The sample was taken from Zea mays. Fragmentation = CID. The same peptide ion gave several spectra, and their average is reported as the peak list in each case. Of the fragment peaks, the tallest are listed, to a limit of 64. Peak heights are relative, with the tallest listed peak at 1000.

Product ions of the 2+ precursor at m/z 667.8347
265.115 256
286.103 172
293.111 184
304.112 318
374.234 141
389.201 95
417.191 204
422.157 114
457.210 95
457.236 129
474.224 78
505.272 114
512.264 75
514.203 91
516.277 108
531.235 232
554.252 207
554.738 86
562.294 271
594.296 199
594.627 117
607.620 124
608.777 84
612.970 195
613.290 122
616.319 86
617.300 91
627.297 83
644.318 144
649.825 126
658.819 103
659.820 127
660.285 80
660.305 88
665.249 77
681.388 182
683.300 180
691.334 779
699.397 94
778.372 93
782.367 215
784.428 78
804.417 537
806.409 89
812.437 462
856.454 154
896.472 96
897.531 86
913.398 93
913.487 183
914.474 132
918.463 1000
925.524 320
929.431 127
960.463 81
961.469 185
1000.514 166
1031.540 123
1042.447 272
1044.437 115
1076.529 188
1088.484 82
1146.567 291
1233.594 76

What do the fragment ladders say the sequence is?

Converting the precursor at m/z 667.8347 (2+) to neutral mass gives 1333.655 Da.

In the y series, reading runs from the C-terminus and begins at water plus a proton (19.018):
y ion 374.234: +355.216 = a gap, left open
y ion 505.272: +131.038 = M
y ion 562.294: +57.022 = G
y ion 691.334: +129.040 = E
y ion 804.417: +113.083 = L/I
y ion 918.463: +114.046 = N
y ion 1031.540: +113.077 = L/I
y ion 1146.567: +115.027 = D
y ion 1233.594: +87.027 = S
MH+ minus the last y ion: 101.07 = T

b series, N-terminal residue first, counted from a proton (1.007):
b ion 304.112: +303.105 = a gap, left open
b ion 417.191: +113.079 = L/I
b ion 531.235: +114.044 = N
b ion 644.318: +113.083 = L/I

The steps fix TSDLNLEGM(355.216 Da), where a mass stands for residues that they leave open. L stands for leucine or isoleucine, which have the same mass.

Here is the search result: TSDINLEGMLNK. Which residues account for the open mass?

LNK accounts for the 355.216 gap (calc. 355.222).
Peptide mass: 1333.655 Da (calculated).

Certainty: 0.99
Assigned peaks:
* 286.10 = b3-H2O
* 304.11 = b3
* 374.23 = y3
* 389.20 = a4
* 417.19 = b4
* 505.27 = y4
* 514.20 = b5-NH3
* 516.28 = y9^2
* 531.24 = b5
* 562.29 = y5
* 616.32 = a6
* 617.30 = y11^2
* 627.30 = b6-NH3
* 644.32 = b6
* 658.82 = precursor-H2O^2
* 691.33 = y6
* 804.42 = y7
* 918.46 = y8
* 1031.54 = y9
* 1146.57 = y10
* 1233.59 = y11